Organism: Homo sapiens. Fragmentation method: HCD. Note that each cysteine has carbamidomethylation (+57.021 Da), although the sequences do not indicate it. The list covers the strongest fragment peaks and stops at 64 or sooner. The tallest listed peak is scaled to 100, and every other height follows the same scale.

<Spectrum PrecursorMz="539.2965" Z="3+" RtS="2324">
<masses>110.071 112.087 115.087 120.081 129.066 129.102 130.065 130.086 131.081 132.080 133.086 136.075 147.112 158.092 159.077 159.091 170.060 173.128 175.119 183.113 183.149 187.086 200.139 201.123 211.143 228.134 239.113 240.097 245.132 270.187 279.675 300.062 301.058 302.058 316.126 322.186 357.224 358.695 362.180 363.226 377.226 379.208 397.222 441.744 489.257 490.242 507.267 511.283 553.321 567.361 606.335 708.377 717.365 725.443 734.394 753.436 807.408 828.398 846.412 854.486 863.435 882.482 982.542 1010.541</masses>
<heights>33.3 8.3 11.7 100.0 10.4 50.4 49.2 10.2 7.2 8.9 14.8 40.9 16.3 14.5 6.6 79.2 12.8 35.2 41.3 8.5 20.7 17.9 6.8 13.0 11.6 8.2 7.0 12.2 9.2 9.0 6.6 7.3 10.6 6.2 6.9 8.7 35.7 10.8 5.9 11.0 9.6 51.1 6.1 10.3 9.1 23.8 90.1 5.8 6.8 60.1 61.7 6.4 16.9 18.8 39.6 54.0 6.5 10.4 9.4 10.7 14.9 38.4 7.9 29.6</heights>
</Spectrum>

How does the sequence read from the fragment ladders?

The precursor's neutral mass is 1614.868 Da, given m/z 539.2965 and charge 3+.

y ladder from the C-terminus, baseline water + proton = 19.018:
y1 175.119: +156.101 = R
y2 322.186: +147.067 = F
y3 379.208: +57.022 = G
y4 507.267: +128.059 = Q
y5 606.335: +99.068 = V
y6 734.394: +128.059 = Q
y7 863.435: +129.041 = E
Between the last y ion and the whole peptide (MH+): 752.44 = an unassigned stretch

With a proton (1.007) as the starting point, the b ladder from the N-terminus reads:
b2 201.123: +200.116 = a mass that would fit L/I + S, or T + V
b3 357.224: +156.101 = R
b5 567.361: +210.137 = a mass that would fit L/I + P
b6 753.436: +186.075 = W
b7 882.482: +129.046 = E
b8 1010.541: +128.059 = Q

Putting the steps together: [200.116 Da]R[210.137 Da]WEQVQGFR. This is not a full sequence.

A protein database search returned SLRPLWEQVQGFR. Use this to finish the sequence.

SL accounts for the 200.116 gap (calc. 200.116).
PL accounts for the 210.137 gap (calc. 210.137).
Whole peptide: calculated 1614.863 Da, measured 1614.868.

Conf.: 99%
Fragment ions: 112.087: R-NH3 immonium, 120.081: F immonium, 158.092: y1-NH3, 159.091: W immonium, 173.128: a2, 175.119: y1, 183.113: b2-H2O, 183.149: PL-CO internal, 200.139: QV-CO internal, 201.123: b2, 211.143: PL internal, 228.134: QV internal, 316.126: WE internal, 322.186: y2, 357.224: b3, 362.180: y3-NH3, 377.226: b6++, 379.208: y3, 397.222: PLW internal, 441.744: b7++, 489.257: y4-H2O, 490.242: y4-NH3, 507.267: y4, 553.321: RPLW internal, 567.361: b5, 606.335: y5, 708.377: y11++, 717.365: y6-NH3, 725.443: a6, 734.394: y6, 753.436: b6, 846.412: y7-NH3, 854.486: a7, 863.435: y7, 882.482: b7, 982.542: a8, 1010.541: b8